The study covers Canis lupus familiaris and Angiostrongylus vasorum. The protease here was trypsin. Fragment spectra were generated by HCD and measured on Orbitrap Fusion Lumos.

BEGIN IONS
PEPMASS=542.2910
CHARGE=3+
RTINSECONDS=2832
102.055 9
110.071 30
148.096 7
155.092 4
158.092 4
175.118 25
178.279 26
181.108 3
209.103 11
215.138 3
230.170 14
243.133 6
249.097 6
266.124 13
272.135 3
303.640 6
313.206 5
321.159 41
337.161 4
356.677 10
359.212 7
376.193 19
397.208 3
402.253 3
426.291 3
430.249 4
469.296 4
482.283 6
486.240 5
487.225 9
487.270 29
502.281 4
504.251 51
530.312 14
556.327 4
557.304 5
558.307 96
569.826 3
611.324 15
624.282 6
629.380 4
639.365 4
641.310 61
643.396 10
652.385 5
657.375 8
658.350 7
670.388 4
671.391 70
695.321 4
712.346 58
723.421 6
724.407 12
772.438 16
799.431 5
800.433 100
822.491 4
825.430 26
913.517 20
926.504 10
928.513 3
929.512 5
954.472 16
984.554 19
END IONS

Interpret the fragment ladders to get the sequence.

With a charge of 3+, the precursor at m/z 542.2910 amounts to 1623.851 Da as a neutral molecule.

y series (read from the C-terminus; start 19.018, water plus a proton):
y1 175.118: +156.100 = R
y3 376.193: +201.075 = a gap (could be N + S, in either order)
y4 504.251: +128.058 = Q
y5 641.310: +137.059 = H
y6 712.346: +71.036 = A
y7 825.430: +113.084 = L/I
y8 954.472: +129.042 = E
The whole peptide (MH+) lies 670.39 above the last y ion, matching an open gap

Beginning at a proton (1.007), read the b ions from the N-terminus:
b1 359.212: +358.205 = E with the terminal +229.16
b2 430.249: +71.037 = A
b3 487.270: +57.021 = G
b4 558.307: +71.037 = A
b5 671.391: +113.084 = L/I
b6 800.433: +129.042 = E
b7 913.517: +113.084 = L/I
b8 984.554: +71.037 = A

Result: (+229.16)-EAGALELAHQ[201.075]R, incomplete where a mass is shown. Read L as L or I.

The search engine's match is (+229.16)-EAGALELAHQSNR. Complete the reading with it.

201.075: SN, 201.075 by calculation
Total: 1623.853 Da calculated, 1623.851 Da from the precursor.

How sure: high
Interpreted peaks: E immonium 102.055, H immonium 110.071, y1-NH3 158.092, y1 175.118, internal AH-CO 181.108, internal AH 209.103, internal LE-CO 215.138, intact tag 230.170, internal LE 243.133, internal HQ 266.124, y2-NH3 272.135, y5^2 321.159, internal AHQ 337.161, y6^2 356.677, b1 359.212, y3 376.193, a2 402.253, b2 430.249, y4-H2O 486.240, y4-NH3 487.225, b3 487.270, y4 504.251, a4 530.312, b4 558.307, y5-NH3 624.282, y5 641.310, a5 643.396, b5 671.391, y6-NH3 695.321, y6 712.346, a6 772.438, b6 800.433, y7 825.430, b7 913.517, y8 954.472, b8 984.554